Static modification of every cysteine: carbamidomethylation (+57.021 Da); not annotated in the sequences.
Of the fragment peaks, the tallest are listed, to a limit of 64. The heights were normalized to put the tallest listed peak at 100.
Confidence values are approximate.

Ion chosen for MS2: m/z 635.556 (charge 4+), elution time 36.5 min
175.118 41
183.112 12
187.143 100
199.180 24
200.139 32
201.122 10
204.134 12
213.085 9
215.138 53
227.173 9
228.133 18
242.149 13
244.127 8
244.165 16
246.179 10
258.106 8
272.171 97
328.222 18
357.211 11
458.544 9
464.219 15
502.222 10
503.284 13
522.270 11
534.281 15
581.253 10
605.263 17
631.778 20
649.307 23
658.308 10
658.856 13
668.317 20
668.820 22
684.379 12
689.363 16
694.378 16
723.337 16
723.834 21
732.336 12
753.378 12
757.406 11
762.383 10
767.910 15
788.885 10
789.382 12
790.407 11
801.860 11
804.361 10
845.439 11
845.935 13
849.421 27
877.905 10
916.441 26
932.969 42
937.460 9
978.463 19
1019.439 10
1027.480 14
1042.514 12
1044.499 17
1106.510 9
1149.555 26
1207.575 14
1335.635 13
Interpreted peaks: none
Candidate: no peptide assigned

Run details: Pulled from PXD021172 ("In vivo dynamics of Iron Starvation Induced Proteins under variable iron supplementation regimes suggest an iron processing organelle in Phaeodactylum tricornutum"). This sample is of Phaeodactylum tricornutum origin. Cleaved with trypsin. Mass spectrometer used: Q Exactive Plus.